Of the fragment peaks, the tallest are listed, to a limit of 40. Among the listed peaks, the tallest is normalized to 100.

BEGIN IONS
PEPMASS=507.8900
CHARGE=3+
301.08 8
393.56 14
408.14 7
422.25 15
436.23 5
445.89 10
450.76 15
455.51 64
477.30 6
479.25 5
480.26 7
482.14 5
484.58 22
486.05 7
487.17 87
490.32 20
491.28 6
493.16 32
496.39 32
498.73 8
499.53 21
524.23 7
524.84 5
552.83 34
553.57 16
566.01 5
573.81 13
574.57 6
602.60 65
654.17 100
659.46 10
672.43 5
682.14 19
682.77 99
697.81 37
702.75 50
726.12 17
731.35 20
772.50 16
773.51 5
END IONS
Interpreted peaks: 672.43 = y5; 393.56 = y6++ +I; 479.25 = y7++ +D[Carbamidomethyl]; 552.83 = y8++ +F; 602.60 = y9++ +V; 682.77 = y10++ +C[Carbamidomethyl]; 455.51 = y10+++; 726.12 = y11++ +S; 484.58 = y11+++; 490.32 = b8++; 301.08 = b3-H2O
Match: ASC[Carbamidomethyl]VFD[Carbamidomethyl]IEAC[Carbamidomethyl]HR
Confidence: toss-up, 60%
Competing matches: ASC[Carbamidomethyl]VFDIE[Carbamidomethyl]AC[Carbamidomethyl]HR - long shot, 5%
Observed mass: 1520.648 Da

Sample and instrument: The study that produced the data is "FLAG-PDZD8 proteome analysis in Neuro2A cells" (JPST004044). Species sampled: Mus musculus. Experimental condition: strain: Neuro2A; material: cells; extract: FLAG immunoprecipitate. Peptides were generated by digestion with trypsin. Data were collected on LTQ Orbitrap. The fragment scans are low resolution (about ±0.5 m/z).